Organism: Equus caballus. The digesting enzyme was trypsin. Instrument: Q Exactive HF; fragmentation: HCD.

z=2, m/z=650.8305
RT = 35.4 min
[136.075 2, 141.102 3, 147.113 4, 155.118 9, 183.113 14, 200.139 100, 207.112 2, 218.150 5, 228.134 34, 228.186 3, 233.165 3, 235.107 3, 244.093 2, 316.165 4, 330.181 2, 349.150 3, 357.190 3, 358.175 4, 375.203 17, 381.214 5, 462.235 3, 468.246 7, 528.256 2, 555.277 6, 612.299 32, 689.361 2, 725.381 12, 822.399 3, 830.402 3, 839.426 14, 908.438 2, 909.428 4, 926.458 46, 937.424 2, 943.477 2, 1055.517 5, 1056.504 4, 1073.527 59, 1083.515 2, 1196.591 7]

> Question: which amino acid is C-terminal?
It is lysine (K).

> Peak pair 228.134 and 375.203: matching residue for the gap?
The gap equals 147.069 and corresponds to phenylalanine (F), which has a residue mass of 147.068.

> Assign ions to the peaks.
147.11 = y1 +K, 218.15 = y2 +A, 381.21 = y3 +Y, 468.25 = y4 +S, 555.28 = y5 +S, 612.30 = y6 +G, 725.38 = y7 +L, 839.43 = y8 +N, 926.46 = y9 +S, 1073.53 = y10 +F, 228.13 = b2 +NL, 375.20 = b3 +F, 462.24 = b4 +S, 689.36 = b6 +NL, 1083.52 = b10, 822.40 = y8-NH3, 909.43 = y9-NH3, 1055.52 = y10-H2O, 1056.50 = y10-NH3, 528.26 = y10-H2O(2+), 357.19 = b3-H2O, 358.18 = b3-NH3, 200.14 = a2, 207.11 = internal-FS-CO, 235.11 = internal-FS, 349.15 = internal-FSN, 136.08 = imm Y

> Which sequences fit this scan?
1. NLFSNLGSSYAK (secure, 99%)

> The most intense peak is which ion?
The ion a2 gives the peak at m/z 200.139; it corresponds to the first 2 residues (NL), charge 1+, minus CO.